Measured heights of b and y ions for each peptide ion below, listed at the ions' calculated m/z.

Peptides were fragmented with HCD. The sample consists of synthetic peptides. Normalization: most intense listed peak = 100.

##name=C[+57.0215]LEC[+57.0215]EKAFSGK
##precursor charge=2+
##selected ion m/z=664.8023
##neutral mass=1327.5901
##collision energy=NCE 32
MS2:
(147.113 57) y1,
(204.134 33) y2,
(274.122 67) b2,
(291.166 61) y3,
(403.165 46) b3,
(438.235 25) y4,
(463.724 12) y8²⁺,
(509.272 45) y5,
(528.245 20) y9²⁺,
(584.787 11) y10²⁺,
(637.367 29) y6,
(766.409 22) y7,
(891.370 17) b7,
(926.440 55) y8,
(1038.438 29) b8,
(1055.483 100) y9,
(1168.567 11) y10

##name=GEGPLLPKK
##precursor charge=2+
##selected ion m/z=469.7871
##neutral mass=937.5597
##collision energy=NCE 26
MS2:
(147.113 11) y1,
(187.071 30) b2,
(244.093 11) b3,
(275.208 3) y2,
(341.146 1) b4,
(348.244 21) y6²⁺,
(372.261 44) y3,
(376.755 100) y7²⁺,
(441.276 5) y8²⁺,
(454.230 4) b5,
(485.345 15) y4,
(567.314 11) b6,
(598.429 6) y5,
(664.366 1) b7,
(695.481 15) y6,
(752.503 43) y7

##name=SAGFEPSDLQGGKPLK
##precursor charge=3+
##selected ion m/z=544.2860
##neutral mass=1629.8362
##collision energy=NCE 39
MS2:
(147.113 35) y1,
(159.076 80) b2,
(216.098 45) b3,
(260.197 16) y2,
(357.250 100) y3,
(363.166 7) b4,
(364.227 2) y7²⁺,
(420.769 6) y8²⁺,
(478.282 3) y9²⁺,
(485.345 9) y4,
(492.209 6) b5,
(521.798 13) y10²⁺,
(542.366 13) y5,
(570.325 75) y11²⁺,
(599.388 96) y6,
(634.846 1) y12²⁺,
(727.446 29) y7,
(791.321 2) b8,
(840.530 27) y8,
(955.557 22) y9,
(1042.589 35) y10,
(1139.642 46) y11,
(1268.684 2) y12

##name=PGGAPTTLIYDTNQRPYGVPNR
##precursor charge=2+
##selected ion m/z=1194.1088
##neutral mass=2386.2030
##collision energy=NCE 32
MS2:
(175.119 27) y1,
(212.103 29) b3,
(283.140 28) b4,
(386.215 39) y3,
(651.339 100) y11²⁺,
(695.372 26) b8,
(802.421 46) y7,
(808.456 15) b9,
(971.520 21) b10,
(1053.042 40) y18²⁺,
(1086.547 58) b11,
(1086.580 58) y9,
(1088.561 23) y19²⁺,
(1117.072 26) y20²⁺,
(1301.637 83) b13,
(1301.671 83) y11

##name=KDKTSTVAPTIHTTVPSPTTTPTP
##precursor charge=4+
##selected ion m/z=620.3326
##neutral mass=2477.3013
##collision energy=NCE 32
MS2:
(116.071 100) y1,
(217.118 11) y2,
(244.129 4) b2,
(314.171 35) y3,
(331.179 1) b6²⁺,
(372.224 4) b3,
(380.714 2) b7²⁺,
(415.219 3) y4,
(416.232 5) b8²⁺,
(427.238 2) b12³⁺,
(460.921 2) b13³⁺,
(464.759 1) b9²⁺,
(473.272 1) b4,
(494.603 3) b14³⁺,
(515.282 2) b10²⁺,
(516.266 1) y5,
(527.626 3) b15³⁺,
(559.977 1) b16³⁺,
(560.304 3) b5,
(571.824 1) b11²⁺,
(588.988 5) b17³⁺,
(621.339 25) b18³⁺,
(640.354 7) b12²⁺,
(655.021 1) b19³⁺,
(661.352 3) b6,
(690.878 5) b13²⁺,
(722.386 2) b21³⁺,
(725.383 1) y14²⁺,
(741.402 7) b14²⁺,
(760.420 8) b7,
(790.936 29) b15²⁺,
(831.457 8) b8,
(839.462 2) b16²⁺,
(882.978 22) b17²⁺,
(982.028 3) b19²⁺,
(1029.557 1) b10,
(1032.552 1) b20²⁺,
(1142.642 2) b11